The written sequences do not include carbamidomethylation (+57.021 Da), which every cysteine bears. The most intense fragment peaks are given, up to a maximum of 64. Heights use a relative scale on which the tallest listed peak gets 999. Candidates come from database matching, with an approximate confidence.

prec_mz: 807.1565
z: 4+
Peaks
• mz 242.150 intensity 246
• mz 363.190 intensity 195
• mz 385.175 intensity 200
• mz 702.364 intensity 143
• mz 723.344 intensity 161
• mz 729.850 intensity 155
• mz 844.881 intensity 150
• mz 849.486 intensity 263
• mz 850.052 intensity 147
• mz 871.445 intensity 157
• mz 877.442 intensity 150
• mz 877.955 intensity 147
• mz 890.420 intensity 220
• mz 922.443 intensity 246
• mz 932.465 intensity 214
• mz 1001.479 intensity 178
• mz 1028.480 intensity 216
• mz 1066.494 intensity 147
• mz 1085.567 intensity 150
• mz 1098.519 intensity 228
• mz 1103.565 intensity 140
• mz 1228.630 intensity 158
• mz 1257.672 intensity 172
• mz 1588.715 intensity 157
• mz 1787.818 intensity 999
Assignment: QSSVIVQEIIQNVVENFAEAHGEQNVSEK
Confidence: fairly high, 90%
Modifications: none | Chemical formula: C138H221N39O50 | Calculated monoisotopic mass: 3224.5949 Da | Intensity explained: 48% | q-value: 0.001 | Source protein: A kinase (PRKA) anchor protein 12b (akap12b, A0A0R4IC31) | Residues: 1293-1321 | Taxon: Danio rerio
Peak identities:
242.15: internal IQ
363.19: y3
385.18: b4-NH3
723.34: y13²⁺
844.88: y15²⁺
871.45: b8
890.42: y8
1098.52: y10
1787.82: y16

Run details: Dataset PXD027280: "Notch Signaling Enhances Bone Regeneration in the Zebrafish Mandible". Organism of origin: Danio rerio. The sample: material: regenerating mandible tissue. Proteins were digested with trypsin. Tandem mass spectra were obtained on Q Exactive HF. Multiply charged fragments may be listed at their singly charged m/z, since the data were charge-deconvoluted.